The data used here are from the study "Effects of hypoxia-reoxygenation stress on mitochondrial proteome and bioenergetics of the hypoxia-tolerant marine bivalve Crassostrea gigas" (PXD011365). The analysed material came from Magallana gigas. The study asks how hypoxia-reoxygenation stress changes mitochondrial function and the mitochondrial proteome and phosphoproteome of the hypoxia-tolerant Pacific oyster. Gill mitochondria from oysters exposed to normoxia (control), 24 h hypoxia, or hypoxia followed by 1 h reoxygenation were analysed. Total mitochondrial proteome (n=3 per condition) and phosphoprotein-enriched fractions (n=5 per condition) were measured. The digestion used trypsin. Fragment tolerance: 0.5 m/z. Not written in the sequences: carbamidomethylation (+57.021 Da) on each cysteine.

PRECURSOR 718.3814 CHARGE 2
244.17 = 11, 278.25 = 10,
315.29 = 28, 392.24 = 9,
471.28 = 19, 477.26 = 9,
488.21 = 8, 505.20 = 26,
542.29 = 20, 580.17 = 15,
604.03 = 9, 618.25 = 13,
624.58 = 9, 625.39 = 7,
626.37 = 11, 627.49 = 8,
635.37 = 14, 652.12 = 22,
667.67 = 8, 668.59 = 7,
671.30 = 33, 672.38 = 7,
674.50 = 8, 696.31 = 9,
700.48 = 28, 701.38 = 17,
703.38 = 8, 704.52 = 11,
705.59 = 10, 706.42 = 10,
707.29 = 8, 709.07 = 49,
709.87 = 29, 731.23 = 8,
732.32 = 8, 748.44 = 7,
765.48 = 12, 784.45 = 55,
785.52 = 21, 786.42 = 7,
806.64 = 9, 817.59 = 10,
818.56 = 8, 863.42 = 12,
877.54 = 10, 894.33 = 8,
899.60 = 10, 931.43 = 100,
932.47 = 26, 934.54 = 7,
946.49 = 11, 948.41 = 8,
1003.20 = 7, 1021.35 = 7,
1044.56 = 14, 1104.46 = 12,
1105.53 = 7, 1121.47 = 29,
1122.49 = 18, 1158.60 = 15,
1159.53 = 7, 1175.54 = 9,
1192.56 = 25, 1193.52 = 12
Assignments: 244.17 = y2 +PK, 315.29 = y3 +A, 471.28 = y5 +GV, 542.29 = y6 +A, 671.30 = y7 +E, 784.45 = y8 +L, 931.43 = y9 +F, 1044.56 = y10 +L, 1158.60 = y11 +N, 392.24 = b3 +YNN, 505.20 = b4 +L, 652.12 = b5 +F, 765.48 = b6 +L, 894.33 = b7 +E, 1121.47 = b10 +AGV, 1192.56 = b11 +A, 488.21 = b4-NH3, 748.44 = b6-NH3, 948.41 = b8-NH3, 1104.46 = b10-NH3, 1175.54 = b11-NH3, 477.26 = a4, 709.07 = prec-H2O²⁺, 672.38 = y7+i, 785.52 = y8+i, 932.47 = y9+i, 1105.53 = b10-NH3+i, 1122.49 = b10+i, 1159.53 = y11+i, 1193.52 = b11+i
Proposed sequence: YNNLFLEAGVAPK
Match confidence: 0.99
Alternatives: nothing close
Chemical formula: C67H102N16O19 | Precursor mass error: -1.7 ppm | Matched intensity: 63% | Order taken from the database: Y1-N2, G9-V10, P12-K13